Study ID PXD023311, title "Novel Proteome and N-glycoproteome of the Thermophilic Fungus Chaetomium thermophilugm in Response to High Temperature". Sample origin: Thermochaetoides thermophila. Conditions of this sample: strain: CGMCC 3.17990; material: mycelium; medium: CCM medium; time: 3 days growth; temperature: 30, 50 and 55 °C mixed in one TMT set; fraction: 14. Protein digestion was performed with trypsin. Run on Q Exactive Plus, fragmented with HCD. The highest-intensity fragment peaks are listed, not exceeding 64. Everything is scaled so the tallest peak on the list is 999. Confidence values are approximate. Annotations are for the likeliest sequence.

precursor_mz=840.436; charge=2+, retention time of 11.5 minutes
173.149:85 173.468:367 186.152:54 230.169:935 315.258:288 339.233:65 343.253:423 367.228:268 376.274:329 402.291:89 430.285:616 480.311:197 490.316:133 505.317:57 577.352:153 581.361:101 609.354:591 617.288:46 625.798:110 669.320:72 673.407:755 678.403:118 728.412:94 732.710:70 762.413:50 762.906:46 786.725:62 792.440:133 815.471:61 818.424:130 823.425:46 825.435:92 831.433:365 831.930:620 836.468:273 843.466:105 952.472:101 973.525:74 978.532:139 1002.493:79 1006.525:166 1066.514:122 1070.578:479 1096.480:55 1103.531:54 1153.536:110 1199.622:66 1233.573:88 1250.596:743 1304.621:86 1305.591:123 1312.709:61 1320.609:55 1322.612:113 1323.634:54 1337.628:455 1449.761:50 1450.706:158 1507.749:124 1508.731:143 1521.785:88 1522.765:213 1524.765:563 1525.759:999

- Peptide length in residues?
  Residue count: 11.

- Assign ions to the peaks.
  cleaved tag 230.169; a1 315.258; b1 343.253; y1 376.274; a2 402.291; b2 430.285; y2 490.316; y3 577.352; y9-NH3^2+ 617.288; y9^2+ 625.798; y10^2+ 669.320; y4 678.403; b5 728.412; y5 792.440; prec-H2O^2+ 831.433; prec-NH3^2+ 831.930; y6 952.472; b7 1002.493; y7 1066.514; b8 1103.531; y8 1153.536; y9-NH3 1233.573; y9 1250.596; b10 1304.621; y10-NH3 1320.609; y10 1337.628

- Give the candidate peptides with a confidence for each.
  (tmt)-LSPSNC(cam)NTSNK(tmt), confident, 99%

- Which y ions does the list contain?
  y1, y2, y3, y4, y5, y6, y7, y8, y9 and y10.

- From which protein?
  Secreted protein (CTHT_0071970, G0SFS7, Chaetomium thermophilum), residues 21 to 31.